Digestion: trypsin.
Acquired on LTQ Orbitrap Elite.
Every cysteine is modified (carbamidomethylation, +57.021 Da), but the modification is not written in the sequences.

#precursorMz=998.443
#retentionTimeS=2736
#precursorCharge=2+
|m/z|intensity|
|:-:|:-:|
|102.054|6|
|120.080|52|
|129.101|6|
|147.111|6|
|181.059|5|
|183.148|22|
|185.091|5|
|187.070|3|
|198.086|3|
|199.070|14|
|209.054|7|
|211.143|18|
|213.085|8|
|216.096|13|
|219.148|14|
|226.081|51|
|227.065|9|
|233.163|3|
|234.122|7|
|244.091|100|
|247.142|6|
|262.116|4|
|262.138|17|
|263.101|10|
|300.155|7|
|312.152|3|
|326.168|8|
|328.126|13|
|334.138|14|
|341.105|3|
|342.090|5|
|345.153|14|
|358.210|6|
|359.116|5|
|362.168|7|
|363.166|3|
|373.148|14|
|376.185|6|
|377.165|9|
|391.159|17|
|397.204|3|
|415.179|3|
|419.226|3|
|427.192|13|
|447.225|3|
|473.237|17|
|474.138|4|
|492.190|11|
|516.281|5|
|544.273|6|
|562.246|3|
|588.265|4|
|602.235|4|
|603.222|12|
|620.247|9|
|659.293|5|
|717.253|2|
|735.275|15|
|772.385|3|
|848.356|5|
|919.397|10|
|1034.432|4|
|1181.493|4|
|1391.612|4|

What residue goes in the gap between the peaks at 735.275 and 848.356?
Subtraction gives 113.081, which matches the residue mass of leucine or isoleucine (L/I) (113.084).

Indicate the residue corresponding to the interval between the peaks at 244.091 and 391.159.
The residue mass of phenylalanine (F) is 147.068, which matches the gap of 147.068.

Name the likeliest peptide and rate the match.
ENFVDPLFDALDQDDDK (very strong)

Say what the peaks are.
244.091 [b(2)]; 120.080 [imm F]; 226.081 [b(2)-H2O]; 183.148 [int. PL-CO]; 211.143 [int. PL]; 391.159 [b(3)]; 262.138 [y(2)]; 473.237 [int. DPLF]; 735.275 [y(6)]; 373.148 [b(3)-H2O]; 334.138 [int. FDA]; 219.148 [int. FV-CO]; 216.096 [a(2)]; 603.222 [y(5)-NH3]; 492.190 [y(4)]; 263.101 [int. FD]; 919.397 [y(8)]; 227.065 [b(2)-NH3]; 377.165 [y(3)]; 620.247 [y(5)]; 326.168 [int. DPL]; 213.085 [int. DP]; 234.122 [int. NF-CO]; 300.155 [int. DAL]; 362.168 [int. FVD]; 129.101 [y(1)-H2O]; 544.273 [int. PLFDA]; 147.111 [y(1)]; 247.142 [int. FV]; 358.210 [int. PLF]; 102.054 [a(1)]; 376.185 [int. LFD]; 848.356 [y(7)]; 359.116 [int. DQD]; 185.091 [int. DP-CO]; 1181.493 [y(10)]; 1391.612 [y(12)]; 262.116 [int. NF]; 602.235 [y(5)-H2O]; 312.152 [int. VDP]; 363.166 [a(3)]; 415.179 [int. DALD]; 187.070 [int. DA]